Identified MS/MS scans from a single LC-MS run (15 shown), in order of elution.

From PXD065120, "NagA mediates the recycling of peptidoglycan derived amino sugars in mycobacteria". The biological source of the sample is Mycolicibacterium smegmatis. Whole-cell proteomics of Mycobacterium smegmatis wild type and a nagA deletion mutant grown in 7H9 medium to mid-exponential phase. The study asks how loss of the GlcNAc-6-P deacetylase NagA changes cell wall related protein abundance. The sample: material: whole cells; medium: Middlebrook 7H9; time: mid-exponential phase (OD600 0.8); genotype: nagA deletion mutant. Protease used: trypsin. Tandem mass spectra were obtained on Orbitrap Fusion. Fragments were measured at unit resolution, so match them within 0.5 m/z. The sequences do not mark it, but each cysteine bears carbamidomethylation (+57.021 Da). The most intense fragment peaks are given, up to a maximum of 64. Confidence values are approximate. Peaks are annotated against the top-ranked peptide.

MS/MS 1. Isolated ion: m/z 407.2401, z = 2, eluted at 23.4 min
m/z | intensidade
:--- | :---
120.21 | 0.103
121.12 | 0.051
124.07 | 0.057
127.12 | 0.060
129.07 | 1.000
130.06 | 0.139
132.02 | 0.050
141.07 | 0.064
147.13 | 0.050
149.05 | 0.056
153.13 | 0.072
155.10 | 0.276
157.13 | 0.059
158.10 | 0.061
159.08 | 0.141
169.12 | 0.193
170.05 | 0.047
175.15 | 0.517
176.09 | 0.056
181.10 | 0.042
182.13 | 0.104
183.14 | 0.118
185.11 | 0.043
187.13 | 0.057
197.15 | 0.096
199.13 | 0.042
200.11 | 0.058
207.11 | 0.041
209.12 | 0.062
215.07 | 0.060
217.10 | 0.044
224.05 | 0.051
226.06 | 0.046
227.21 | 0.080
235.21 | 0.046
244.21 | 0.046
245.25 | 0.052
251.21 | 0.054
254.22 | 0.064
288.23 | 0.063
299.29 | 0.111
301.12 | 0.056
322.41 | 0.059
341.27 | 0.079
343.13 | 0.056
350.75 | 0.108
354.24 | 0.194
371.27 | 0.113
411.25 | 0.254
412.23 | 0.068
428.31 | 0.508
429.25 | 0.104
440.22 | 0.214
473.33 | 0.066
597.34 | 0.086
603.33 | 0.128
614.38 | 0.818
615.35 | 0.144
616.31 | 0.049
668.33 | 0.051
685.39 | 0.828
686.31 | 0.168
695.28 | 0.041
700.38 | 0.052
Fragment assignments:
175.15	y1 +R
371.27	y3 +PV
428.31	y4 +G
614.38	y5 +W
685.39	y6 +A
200.11	b2 +KA
157.13	y1-H2O
158.10	y1-NH3
354.24	y3-NH3
411.25	y4-NH3
597.34	y5-NH3
668.33	y6-NH3
182.13	b2-H2O
183.14	b2-NH3
159.08	immonium W
412.23	y4-NH3 iso1
429.25	y4 iso1
615.35	y5 iso1
686.31	y6 iso1
Assignment: KAWGPVR
Probability correct: 99%
Intensity explained: 51%
Bonds covered: 5 of 6

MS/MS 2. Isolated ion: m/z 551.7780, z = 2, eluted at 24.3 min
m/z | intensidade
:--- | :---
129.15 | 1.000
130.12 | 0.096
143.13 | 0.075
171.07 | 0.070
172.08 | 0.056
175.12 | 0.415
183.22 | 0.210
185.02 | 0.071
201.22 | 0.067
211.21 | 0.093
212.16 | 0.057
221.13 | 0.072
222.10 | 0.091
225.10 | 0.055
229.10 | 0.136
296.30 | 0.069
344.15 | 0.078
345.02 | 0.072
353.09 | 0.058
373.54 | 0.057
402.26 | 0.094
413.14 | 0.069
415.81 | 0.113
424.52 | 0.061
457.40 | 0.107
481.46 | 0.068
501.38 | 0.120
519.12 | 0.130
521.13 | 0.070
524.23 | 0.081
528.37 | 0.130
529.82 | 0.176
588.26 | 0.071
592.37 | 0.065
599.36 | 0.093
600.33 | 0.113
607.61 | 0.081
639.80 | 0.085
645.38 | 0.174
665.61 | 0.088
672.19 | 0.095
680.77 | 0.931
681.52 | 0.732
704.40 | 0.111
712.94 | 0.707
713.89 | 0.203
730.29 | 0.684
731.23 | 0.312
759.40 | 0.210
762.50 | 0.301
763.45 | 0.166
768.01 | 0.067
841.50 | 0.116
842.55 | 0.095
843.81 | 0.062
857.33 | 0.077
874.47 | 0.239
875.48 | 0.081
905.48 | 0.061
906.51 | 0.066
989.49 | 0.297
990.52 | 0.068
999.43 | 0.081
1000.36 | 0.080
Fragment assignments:
175.12	y1 +R
402.26	y3 +QV
501.38	y4 +V
588.26	y5 +S
645.38	y6 +G
759.40	y7 +N
874.47	y8 +D
989.49	y9 +D
229.10	b2 +ID
344.15	b3 +D
857.33	y8-NH3
211.21	b2-H2O
201.22	a2
875.48	y8 iso1
990.52	y9 iso1
Assignment: IDDNGSVQVR
Probability correct: 90%
Intensity explained: 21%
Bonds covered: 8 of 9

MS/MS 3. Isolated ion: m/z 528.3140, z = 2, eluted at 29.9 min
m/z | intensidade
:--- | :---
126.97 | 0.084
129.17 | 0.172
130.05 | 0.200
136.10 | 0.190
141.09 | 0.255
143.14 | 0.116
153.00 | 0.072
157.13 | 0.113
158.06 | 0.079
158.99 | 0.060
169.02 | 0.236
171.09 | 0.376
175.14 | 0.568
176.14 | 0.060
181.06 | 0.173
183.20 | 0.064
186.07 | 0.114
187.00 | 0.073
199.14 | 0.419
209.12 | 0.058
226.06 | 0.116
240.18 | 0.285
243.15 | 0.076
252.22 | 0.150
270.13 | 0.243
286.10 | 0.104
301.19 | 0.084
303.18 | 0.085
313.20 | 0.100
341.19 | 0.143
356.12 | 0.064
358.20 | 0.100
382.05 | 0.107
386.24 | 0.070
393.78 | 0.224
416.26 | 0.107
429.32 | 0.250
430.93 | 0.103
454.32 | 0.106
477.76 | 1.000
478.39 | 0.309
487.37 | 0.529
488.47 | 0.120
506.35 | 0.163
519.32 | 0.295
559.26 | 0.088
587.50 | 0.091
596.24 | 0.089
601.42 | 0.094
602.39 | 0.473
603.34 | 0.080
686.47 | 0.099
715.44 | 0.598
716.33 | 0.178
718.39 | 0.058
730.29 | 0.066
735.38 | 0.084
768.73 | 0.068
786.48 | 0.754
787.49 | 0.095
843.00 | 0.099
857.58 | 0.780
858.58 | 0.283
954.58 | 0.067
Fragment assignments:
175.14	y1 +R
303.18	y2 +K
416.26	y3 +I
487.37	y4 +A
602.39	y5 +D
715.44	y6 +L
358.20	y6²⁺
786.48	y7 +A
393.78	y7²⁺
857.58	y8 +A
429.32	y8²⁺
954.58	y9 +P
477.76	y9²⁺
199.14	b2 +TP
270.13	b3 +A
341.19	b4 +A
454.32	b5 +L
157.13	y1-H2O
181.06	b2-H2O
252.22	b3-H2O
735.38	b8-H2O
171.09	a2
313.20	a4
519.32	parent-H2O²⁺
488.47	y4 iso1
603.34	y5 iso1
716.33	y6 iso1
787.49	y7 iso1
858.58	y8 iso1
Assignment: TPAALDAIKR
Probability correct: 99%
Intensity explained: 68%
Bonds covered: 9 of 9

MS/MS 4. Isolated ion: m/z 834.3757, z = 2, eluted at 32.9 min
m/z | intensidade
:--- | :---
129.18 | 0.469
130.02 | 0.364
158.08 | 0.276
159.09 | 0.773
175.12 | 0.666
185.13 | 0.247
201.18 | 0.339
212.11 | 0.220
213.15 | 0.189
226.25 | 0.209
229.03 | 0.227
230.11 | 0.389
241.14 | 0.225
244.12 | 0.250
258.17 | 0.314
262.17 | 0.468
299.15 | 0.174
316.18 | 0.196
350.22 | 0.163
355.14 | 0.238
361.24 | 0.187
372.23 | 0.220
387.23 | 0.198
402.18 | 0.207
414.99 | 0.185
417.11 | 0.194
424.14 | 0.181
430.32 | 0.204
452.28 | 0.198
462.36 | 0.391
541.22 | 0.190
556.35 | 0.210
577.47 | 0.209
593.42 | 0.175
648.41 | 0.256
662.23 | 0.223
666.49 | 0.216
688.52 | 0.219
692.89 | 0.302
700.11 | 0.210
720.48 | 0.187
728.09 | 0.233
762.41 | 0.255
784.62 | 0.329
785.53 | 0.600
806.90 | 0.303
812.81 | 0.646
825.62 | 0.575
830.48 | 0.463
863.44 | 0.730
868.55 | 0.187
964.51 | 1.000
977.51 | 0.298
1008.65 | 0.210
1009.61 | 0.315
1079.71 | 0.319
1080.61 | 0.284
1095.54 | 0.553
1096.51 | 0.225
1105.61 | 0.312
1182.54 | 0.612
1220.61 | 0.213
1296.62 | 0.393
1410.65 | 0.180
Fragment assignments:
175.12	y1 +R
262.17	y2 +S
361.24	y3 +V
462.36	y4 +T
648.41	y6 +GE
762.41	y7 +N
863.44	y8 +T
964.51	y9 +T
1095.54	y10 +M
1182.54	y11 +S
1296.62	y12 +N
1410.65	y13 +N
258.17	b2 +WA
372.23	b3 +N
158.08	y1-NH3
244.12	y2-H2O
241.14	b2-NH3
355.14	b3-NH3
556.35	b5-NH3
230.11	a2
825.62	parent-H2O²⁺
1096.51	y10 iso1
Assignment: WANNSMTTNGETVSR
Probability correct: 99%
Intensity explained: 43%
Bonds covered: 12 of 14

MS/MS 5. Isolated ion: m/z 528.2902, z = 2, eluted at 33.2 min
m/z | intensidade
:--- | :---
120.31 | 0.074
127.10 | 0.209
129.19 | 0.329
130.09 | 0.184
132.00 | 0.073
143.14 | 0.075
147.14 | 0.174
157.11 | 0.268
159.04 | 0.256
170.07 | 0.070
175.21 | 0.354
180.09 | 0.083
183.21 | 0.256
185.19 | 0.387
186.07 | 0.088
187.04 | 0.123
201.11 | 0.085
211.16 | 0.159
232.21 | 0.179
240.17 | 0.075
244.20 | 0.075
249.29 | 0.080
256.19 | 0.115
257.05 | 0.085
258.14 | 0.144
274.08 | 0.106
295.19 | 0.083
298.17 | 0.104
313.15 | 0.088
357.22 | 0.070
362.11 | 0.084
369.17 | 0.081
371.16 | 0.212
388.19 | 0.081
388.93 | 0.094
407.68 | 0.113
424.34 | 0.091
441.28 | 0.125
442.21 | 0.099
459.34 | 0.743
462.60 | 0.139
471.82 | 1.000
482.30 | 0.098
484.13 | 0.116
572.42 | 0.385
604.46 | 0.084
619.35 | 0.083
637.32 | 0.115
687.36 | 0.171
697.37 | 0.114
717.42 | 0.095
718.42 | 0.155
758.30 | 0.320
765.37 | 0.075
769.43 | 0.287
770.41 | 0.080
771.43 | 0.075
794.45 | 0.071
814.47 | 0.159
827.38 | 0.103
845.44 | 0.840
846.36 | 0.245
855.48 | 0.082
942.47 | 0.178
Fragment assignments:
147.14	y1 +K
362.11	y3 +SQ
459.34	y4 +P
572.42	y5 +L
687.36	y6 +D
758.30	y7 +A
845.44	y8 +S
942.47	y9 +P
471.82	y9²⁺
211.16	b2 +LP
298.17	b3 +S
369.17	b4 +A
484.13	b5 +D
129.19	y1-H2O
258.14	y2-NH3
441.28	y4-H2O
183.21	a2
846.36	y8 iso1
Assignment: LPSADLPSQK
Probability correct: 99%
Intensity explained: 49%
Bonds covered: 8 of 9

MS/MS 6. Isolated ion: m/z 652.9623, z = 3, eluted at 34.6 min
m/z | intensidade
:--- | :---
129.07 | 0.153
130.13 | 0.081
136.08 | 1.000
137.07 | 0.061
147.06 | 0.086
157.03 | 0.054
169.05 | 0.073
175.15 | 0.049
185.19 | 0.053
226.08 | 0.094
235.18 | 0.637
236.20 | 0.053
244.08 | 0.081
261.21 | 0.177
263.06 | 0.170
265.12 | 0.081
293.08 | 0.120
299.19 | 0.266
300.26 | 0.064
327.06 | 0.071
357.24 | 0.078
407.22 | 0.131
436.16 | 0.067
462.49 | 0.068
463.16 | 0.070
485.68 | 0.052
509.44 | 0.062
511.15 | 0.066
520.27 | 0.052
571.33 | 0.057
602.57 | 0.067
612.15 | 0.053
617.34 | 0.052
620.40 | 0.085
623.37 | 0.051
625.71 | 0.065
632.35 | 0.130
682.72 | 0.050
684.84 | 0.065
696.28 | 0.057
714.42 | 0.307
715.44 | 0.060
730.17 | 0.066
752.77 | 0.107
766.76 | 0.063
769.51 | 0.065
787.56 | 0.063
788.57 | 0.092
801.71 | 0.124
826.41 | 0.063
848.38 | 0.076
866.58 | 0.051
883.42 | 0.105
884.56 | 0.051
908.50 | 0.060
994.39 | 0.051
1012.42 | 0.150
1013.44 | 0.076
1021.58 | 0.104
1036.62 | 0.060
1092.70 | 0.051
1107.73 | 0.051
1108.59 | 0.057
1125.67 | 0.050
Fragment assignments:
147.06	y1 +K
261.21	y2 +N
632.35	y7
826.41	y9 +GH
883.42	y10 +G
1012.42	y11 +E
1125.67	y12 +I
620.40	y13²⁺ +N
684.84	y14²⁺ +E
263.06	b2 +VY
129.07	y1-H2O
244.08	y2-NH3
994.39	y11-H2O
571.33	b4-H2O
235.18	a2
136.08	immonium Y
884.56	y10 iso1
1013.44	y11 iso1
Assignment: VYYYENIEGGHGGAADNK
Probability correct: 99%
Intensity explained: 47%
Bonds covered: 10 of 17

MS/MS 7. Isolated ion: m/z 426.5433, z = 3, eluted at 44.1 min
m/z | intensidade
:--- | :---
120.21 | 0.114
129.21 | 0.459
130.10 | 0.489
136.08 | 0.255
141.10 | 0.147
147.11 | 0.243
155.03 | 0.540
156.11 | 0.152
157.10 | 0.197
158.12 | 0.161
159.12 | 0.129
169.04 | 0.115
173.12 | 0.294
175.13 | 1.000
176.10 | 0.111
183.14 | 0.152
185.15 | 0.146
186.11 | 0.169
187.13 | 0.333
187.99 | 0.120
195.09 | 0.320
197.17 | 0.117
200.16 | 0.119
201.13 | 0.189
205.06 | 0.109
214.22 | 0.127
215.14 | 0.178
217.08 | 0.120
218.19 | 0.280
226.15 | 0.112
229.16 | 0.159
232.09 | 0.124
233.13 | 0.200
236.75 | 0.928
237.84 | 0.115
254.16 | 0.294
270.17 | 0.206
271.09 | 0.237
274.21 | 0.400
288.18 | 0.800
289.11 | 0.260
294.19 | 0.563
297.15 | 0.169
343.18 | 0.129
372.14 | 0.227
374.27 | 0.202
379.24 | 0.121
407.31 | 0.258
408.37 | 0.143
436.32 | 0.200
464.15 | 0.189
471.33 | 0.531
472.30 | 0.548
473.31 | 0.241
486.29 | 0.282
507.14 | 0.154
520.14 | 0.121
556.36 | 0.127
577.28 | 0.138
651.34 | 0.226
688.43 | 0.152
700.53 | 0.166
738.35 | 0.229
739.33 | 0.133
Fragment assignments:
464.15	y3 +CER
577.28	y4 +I
374.27	b4
147.11	a2
157.10	b2-H2O or y1-H2O
175.13	y1 or b2
Assignment: SSQAVLDICER
Probability correct: 90%
Intensity explained: 12%
Bonds covered: 3 of 10

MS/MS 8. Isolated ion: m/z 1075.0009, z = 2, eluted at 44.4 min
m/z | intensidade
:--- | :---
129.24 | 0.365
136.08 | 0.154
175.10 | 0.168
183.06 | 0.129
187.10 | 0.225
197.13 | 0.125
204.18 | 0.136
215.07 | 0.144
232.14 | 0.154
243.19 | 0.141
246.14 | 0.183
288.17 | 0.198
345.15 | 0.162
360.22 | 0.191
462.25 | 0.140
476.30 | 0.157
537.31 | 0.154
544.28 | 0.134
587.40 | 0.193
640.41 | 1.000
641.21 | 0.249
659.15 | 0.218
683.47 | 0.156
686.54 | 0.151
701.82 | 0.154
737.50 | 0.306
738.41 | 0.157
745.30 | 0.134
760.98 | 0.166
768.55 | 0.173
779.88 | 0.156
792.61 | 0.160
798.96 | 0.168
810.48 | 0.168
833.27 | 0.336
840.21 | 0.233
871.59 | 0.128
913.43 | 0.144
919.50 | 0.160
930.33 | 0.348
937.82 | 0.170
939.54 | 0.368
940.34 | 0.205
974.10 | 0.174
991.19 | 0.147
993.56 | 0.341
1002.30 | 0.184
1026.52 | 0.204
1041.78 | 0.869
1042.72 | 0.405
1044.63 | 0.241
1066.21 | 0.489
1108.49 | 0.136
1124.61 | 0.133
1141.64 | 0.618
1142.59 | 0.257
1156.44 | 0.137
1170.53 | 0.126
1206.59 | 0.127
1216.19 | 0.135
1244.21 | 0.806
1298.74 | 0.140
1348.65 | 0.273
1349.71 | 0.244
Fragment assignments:
175.10	y1 +R
246.14	y2 +A
640.41	y6
993.56	y9 +HTD
1108.49	y10 +D
659.15	y12²⁺ +HA
939.54	y17²⁺
1026.52	y19²⁺ +SS
833.27	b8
1156.44	b11 +HAD
1298.74	y12-H2O
1066.21	parent-H2O²⁺
Assignment: PSSPDSFDHADHTDPIALAR
Probability correct: 90%
Intensity explained: 25%
Bonds covered: 8 of 19

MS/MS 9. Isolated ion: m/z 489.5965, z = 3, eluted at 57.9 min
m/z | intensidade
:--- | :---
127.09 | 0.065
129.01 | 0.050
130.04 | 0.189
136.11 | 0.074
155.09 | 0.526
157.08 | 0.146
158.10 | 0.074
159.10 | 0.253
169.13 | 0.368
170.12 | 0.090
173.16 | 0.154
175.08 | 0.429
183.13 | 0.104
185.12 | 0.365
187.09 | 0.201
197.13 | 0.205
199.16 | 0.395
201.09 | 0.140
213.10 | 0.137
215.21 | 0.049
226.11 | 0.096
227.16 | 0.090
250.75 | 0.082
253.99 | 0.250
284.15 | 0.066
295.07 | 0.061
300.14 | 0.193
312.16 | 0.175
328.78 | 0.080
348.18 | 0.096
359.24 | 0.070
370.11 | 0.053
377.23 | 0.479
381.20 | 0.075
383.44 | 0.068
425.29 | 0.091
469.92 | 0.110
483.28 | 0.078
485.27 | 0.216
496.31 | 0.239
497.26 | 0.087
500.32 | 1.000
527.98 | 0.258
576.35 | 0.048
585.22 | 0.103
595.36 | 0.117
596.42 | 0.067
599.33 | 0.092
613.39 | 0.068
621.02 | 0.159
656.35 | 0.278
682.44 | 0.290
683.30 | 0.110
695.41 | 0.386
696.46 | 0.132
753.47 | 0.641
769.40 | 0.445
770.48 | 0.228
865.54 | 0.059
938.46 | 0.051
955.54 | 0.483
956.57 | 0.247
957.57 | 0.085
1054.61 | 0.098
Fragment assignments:
175.08	y1 +R
312.16	y2 +H
425.29	y3 +L
213.10	y3²⁺
496.31	y4 +A
595.36	y5 +V
682.44	y6 +S
769.40	y7 +S
955.54	y8 +W
1054.61	y9 +V
527.98	y9²⁺
576.35	y10²⁺ +P
201.09	b2 +IS
295.07	y2-NH3
938.46	y8-NH3
183.13	b2-H2O
173.16	a2
157.08	y1-H2O or y2²⁺
159.10	immonium W
497.26	y4 iso1
683.30	y6 iso1
770.48	y7 iso1
956.57	y8 iso1
Assignment: ISDPVWSSVALHR
Probability correct: 90%
Intensity explained: 36%
Bonds covered: 11 of 12

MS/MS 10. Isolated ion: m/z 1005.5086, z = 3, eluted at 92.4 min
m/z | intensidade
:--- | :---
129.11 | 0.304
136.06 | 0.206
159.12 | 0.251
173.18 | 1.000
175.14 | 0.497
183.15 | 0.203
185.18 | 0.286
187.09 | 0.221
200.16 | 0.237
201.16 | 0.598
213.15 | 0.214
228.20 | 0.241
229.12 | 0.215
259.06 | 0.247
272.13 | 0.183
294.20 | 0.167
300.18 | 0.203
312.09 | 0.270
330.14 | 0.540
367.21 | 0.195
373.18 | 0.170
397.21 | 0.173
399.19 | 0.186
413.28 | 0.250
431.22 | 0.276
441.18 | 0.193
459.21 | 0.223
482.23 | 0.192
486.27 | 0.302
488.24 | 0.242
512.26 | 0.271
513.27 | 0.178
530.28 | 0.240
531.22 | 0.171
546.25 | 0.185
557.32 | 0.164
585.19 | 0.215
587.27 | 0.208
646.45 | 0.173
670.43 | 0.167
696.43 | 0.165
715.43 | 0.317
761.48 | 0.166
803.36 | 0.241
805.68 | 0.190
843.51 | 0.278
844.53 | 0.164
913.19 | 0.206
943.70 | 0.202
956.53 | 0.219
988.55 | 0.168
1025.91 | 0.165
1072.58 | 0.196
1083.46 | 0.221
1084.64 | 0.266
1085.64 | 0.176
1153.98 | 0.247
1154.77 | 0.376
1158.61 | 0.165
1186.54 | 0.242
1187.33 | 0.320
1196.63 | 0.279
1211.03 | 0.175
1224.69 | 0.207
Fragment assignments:
175.14	y1 +R
488.24	y5
587.27	y6 +V
294.20	y6²⁺
330.14	y7²⁺ +A
715.43	y8 +G
843.51	y9 +Q
956.53	y10 +L
1084.64	y12 +GA
373.18	b4
1083.46	b11
1196.63	b12 +I
228.20	y2-H2O
512.26	b5-NH3
844.53	y9 iso1
1085.64	y12 iso1
Assignment: SGDIRPGDDVAIFGIGGVGM[Oxidation]GALQGAVNAGAR
Probability correct: 90%
Intensity explained: 27%
Bonds covered: 11 of 31

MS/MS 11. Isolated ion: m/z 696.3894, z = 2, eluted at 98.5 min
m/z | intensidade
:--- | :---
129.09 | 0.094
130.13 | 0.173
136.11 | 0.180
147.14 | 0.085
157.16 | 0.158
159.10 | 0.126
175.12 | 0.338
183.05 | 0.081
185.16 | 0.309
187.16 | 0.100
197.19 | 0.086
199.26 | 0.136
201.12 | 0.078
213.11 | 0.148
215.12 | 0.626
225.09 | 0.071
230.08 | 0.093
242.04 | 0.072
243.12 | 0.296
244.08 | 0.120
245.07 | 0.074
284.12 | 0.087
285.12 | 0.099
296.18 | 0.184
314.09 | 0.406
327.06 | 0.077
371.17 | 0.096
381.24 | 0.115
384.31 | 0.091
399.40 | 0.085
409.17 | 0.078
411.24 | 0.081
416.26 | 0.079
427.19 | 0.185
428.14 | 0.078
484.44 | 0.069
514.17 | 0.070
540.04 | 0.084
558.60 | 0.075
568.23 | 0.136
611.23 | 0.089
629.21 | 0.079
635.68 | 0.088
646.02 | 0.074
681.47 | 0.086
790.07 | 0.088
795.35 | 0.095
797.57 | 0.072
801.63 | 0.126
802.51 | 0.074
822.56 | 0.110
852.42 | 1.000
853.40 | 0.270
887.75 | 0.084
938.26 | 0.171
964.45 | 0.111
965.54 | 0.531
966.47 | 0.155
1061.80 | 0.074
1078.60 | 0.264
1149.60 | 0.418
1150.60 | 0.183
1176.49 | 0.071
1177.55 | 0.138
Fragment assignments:
175.12	y1 +R
568.23	y4 +MYV
681.47	y5 +L
795.35	y6 +N
852.42	y7 +G
965.54	y8 +I
1078.60	y9 +L
540.04	y9²⁺
1149.60	y10 +A
243.12	b2 +EI
314.09	b3 +A
427.19	b4 +L
157.16	y1-H2O
225.09	b2-H2O
296.18	b3-H2O
409.17	b4-H2O
215.12	a2
136.11	immonium Y
853.40	y7 iso1
966.47	y8 iso1
1150.60	y10 iso1
Assignment: EIALIGNLMYVR
Probability correct: 99%
Intensity explained: 57%
Bonds covered: 8 of 11

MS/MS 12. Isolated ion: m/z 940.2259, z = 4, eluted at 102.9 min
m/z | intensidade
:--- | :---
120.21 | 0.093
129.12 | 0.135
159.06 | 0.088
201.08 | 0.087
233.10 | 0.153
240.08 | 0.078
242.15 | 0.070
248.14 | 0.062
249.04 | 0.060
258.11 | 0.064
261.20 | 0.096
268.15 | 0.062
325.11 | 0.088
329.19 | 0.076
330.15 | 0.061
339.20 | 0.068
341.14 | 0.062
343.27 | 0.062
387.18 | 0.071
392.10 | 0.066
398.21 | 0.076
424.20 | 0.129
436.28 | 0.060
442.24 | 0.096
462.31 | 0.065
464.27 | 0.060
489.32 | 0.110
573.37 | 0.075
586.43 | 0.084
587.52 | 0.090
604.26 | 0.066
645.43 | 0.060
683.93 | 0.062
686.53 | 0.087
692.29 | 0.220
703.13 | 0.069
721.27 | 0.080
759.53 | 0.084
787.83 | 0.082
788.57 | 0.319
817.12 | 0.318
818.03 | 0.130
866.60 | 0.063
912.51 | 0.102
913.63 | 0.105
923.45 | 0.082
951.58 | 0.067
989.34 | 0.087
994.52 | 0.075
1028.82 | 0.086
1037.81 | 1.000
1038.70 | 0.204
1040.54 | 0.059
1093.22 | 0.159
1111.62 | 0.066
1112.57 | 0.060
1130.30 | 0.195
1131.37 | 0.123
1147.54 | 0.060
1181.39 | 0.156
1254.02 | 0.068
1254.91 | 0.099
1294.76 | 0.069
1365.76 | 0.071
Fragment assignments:
248.14	y2 +TK
489.32	y4 +KL
604.26	y5 +D
1294.76	y11
817.12	y14²⁺ +PLK
866.60	y15²⁺ +V
989.34	y18²⁺ +GST
1037.81	y19²⁺ +P
692.29	y19³⁺
1130.30	y21²⁺ +GQ
787.83	y22³⁺ +T
261.20	b2 +FL
721.27	b6
923.45	b8 +MA
994.52	b9 +A
129.12	y1-H2O
343.27	y3-H2O
586.43	y5-H2O
1147.54	y10-H2O
1028.82	y19-H2O²⁺
573.37	b5-NH3
233.10	a2
120.21	immonium F
Assignment: FLSQNMMAAEQFTGQPGSTVPLKETIEAFDKLTK
Probability correct: 90%
Intensity explained: 47%
Bonds covered: 14 of 33

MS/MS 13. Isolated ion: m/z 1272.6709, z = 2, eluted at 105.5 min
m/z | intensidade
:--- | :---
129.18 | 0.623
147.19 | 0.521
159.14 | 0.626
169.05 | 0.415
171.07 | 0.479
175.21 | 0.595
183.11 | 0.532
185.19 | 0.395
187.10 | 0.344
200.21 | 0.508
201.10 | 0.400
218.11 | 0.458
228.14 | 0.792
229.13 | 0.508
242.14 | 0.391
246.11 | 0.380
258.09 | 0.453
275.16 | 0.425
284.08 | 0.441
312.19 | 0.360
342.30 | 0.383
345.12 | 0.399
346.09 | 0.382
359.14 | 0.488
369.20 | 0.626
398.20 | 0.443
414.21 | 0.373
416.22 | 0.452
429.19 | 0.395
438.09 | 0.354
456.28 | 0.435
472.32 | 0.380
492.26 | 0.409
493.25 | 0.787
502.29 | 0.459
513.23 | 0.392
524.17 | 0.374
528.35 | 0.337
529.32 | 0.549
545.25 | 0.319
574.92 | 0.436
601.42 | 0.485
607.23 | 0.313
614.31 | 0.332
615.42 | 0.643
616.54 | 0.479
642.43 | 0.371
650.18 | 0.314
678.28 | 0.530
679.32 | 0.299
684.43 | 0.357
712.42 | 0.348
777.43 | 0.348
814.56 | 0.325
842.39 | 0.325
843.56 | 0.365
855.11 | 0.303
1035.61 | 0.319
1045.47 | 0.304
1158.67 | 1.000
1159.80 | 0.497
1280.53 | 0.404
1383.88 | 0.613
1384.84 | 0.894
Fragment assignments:
175.21	y1 +R
246.11	y2 +A
359.14	y3 +L
472.32	y4 +L
601.42	y5 +E
843.56	y7 +LE
1158.67	y10 +PFA
1383.88	y12 +PK
171.07	b2 +VA
228.14	b3 +G
456.28	b5 +LD
200.21	a3
1159.80	y10 iso1
Assignment: VAGLDAGADDYLPKPFALEELLAR
Probability correct: 90%
Intensity explained: 24%
Bonds covered: 11 of 23

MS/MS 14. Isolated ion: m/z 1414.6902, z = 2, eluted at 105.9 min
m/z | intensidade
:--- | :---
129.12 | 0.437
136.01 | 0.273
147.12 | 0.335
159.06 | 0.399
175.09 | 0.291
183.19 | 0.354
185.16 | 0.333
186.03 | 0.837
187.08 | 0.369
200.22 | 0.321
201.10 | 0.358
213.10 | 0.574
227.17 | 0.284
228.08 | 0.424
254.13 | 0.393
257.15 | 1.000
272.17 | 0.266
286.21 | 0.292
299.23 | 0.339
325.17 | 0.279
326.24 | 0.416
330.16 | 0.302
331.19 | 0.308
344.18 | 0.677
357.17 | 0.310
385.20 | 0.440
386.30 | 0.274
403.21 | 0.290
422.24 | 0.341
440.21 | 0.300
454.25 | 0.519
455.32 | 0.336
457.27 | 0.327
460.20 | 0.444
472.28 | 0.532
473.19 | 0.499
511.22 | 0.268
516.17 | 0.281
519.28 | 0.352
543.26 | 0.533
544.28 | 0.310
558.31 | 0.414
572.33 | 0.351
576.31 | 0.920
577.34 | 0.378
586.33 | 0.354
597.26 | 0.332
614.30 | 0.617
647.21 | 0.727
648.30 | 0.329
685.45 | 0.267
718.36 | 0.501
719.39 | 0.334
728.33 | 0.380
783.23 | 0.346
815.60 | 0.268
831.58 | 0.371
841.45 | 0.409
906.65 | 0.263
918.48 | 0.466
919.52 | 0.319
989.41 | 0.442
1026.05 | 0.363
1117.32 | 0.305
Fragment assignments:
147.12	y1 +K
519.28	y5
576.31	y6 +G
647.21	y7 +A
718.36	y8 +A
831.58	y9 +L
918.48	y10 +S
989.41	y11 +A
186.03	b2 +AN
257.15	b3 +A
457.27	b5 +LS
129.12	y1-H2O
906.65	y19-H2O²⁺
440.21	b5-NH3
577.34	y6 iso1
648.30	y7 iso1
919.52	y10 iso1
Assignment: ANALSPDMQAAINDALDQASLAAGSGEVK
Probability correct: 90%
Intensity explained: 32%
Bonds covered: 11 of 28

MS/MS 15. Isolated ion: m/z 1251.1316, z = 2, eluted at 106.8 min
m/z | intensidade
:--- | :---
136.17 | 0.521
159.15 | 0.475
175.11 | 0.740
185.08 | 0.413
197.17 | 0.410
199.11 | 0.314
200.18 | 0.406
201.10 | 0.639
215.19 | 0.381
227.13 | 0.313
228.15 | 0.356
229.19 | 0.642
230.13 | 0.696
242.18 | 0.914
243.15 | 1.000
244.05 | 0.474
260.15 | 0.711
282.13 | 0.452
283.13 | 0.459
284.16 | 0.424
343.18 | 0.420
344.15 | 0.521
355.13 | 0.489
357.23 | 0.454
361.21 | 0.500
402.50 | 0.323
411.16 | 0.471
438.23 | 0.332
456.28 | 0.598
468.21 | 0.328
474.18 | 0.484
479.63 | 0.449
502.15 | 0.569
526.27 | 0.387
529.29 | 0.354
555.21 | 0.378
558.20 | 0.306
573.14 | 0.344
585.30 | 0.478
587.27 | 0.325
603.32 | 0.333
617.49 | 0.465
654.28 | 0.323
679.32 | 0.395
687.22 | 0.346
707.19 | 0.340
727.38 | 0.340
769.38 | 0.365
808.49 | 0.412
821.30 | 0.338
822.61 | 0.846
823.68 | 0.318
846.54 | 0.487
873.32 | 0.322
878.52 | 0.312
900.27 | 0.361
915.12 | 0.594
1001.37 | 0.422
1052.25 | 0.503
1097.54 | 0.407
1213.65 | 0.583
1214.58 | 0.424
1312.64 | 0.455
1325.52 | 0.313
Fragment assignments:
361.21	y3 +TQL
474.18	y4 +L
587.27	y5 +I
900.27	b7
1001.37	b8 +T
1213.65	b10 +LV
1312.64	b11 +V
242.18	y2-H2O
1097.54	b9-NH3
260.15	y2 or a2
1214.58	b10 iso1
Assignment: WTAQFEHTLVVTEDGAEILTQL
Probability correct: 90%
Intensity explained: 19%
Bonds covered: 7 of 21